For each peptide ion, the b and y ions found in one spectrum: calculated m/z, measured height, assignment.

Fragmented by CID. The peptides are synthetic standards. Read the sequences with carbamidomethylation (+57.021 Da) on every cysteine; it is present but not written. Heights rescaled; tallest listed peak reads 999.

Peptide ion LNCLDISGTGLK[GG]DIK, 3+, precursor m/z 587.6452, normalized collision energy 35
pk 228.134 80 b2
pk 260.197 250 y2
pk 375.224 100 y3
pk 388.165 120 b3
pk 394.237 50 y6 2+
pk 444.761 80 y7 2+
pk 473.272 210 y8 2+
pk 501.249 80 b4
pk 516.788 180 y9 2+
pk 573.330 280 y10 2+
pk 616.276 50 b5
pk 617.362 140 y4
pk 630.843 270 y11 2+
pk 687.385 290 y12 2+
pk 693.856 50 b12 2+
pk 729.360 120 b6
pk 730.446 110 y5
pk 751.369 430 b13 2+
pk 767.401 999 y13 2+
pk 787.467 210 y6
pk 807.911 40 b14 2+
pk 816.392 140 b7
pk 824.422 210 y14 2+
pk 873.413 20 b8
pk 888.515 50 y7
pk 945.536 50 y8
pk 974.461 30 b9
pk 1032.568 20 y9

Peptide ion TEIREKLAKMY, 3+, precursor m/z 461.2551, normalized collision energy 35
pk 182.081 200 y1
pk 231.098 200 b2
pk 313.122 200 y2
pk 377.220 60 y6 2+
pk 379.214 90 b6 2+
pk 435.756 200 b7 2+
pk 441.217 100 y3
pk 441.741 20 y7 2+
pk 471.274 20 b8 2+
pk 500.283 20 b4
pk 512.254 220 y4
pk 519.792 100 y8 2+
pk 535.322 260 b9 2+
pk 576.334 999 y9 2+
pk 600.842 420 b10 2+
pk 625.338 190 y5
pk 629.325 60 b5
pk 640.855 160 y10 2+
pk 757.420 100 b6
pk 941.541 20 b8

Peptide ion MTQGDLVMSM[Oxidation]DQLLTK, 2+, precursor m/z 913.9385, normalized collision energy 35
pk 361.154 97 b3
pk 474.329 61 y4
pk 533.202 73 b5
pk 591.299 24 y10 2+
pk 602.387 49 y5
pk 646.286 110 b6
pk 647.841 37 y11 2+
pk 705.354 24 y12 2+
pk 717.414 134 y6
pk 745.355 280 b7
pk 797.894 317 y14 2+
pk 848.418 183 y15 2+
pk 864.450 195 y7
pk 876.395 231 b8
pk 951.482 646 y8
pk 963.427 37 b9
pk 1082.522 999 y9
pk 1110.463 37 b10
pk 1181.590 390 y10
pk 1225.490 49 b11
pk 1294.675 158 y11
pk 1353.548 73 b12
pk 1409.701 73 y12
pk 1466.723 219 y13
pk 1579.716 122 b14
pk 1680.764 97 b15

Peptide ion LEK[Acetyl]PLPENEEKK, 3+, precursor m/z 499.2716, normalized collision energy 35
pk 243.134 100 b2
pk 275.208 70 y2
pk 324.172 70 y5 2+
pk 404.250 20 y3
pk 413.239 280 b3
pk 425.239 30 b7 2+
pk 437.219 300 y7 2+
pk 482.261 10 b8 2+
pk 493.761 50 y8 2+
pk 510.292 30 b4
pk 533.293 40 y4
pk 542.288 709 y9 2+
pk 546.782 20 b9 2+
pk 623.376 220 b5
pk 627.340 999 y10 2+
pk 647.336 60 y5
pk 691.862 250 y11 2+
pk 776.378 30 y6
pk 849.472 40 b7
pk 873.431 160 y7
pk 1083.568 20 y9